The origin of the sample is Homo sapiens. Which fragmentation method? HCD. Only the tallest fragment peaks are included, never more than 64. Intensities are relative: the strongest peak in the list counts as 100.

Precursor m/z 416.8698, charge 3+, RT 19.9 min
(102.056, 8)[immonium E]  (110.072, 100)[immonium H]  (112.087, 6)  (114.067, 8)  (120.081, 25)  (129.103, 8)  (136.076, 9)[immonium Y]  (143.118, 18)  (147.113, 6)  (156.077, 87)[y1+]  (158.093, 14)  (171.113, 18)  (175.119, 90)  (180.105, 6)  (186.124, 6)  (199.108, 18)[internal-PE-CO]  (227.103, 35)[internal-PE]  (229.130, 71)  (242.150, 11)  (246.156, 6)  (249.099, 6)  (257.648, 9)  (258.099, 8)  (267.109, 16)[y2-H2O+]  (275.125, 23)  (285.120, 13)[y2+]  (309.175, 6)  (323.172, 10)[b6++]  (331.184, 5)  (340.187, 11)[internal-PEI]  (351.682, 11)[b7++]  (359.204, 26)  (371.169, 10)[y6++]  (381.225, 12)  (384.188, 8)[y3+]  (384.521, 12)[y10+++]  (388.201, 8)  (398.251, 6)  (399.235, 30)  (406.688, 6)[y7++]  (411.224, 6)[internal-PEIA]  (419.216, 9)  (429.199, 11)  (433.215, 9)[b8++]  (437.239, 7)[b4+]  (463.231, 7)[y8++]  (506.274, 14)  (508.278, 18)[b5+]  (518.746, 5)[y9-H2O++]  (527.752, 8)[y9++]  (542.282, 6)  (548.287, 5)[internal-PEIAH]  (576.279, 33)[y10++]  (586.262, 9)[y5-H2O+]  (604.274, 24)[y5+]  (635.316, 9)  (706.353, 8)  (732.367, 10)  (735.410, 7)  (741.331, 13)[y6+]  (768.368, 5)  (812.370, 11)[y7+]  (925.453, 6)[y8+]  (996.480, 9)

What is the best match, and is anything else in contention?
PPEIAHGYVEH
How sure: 90%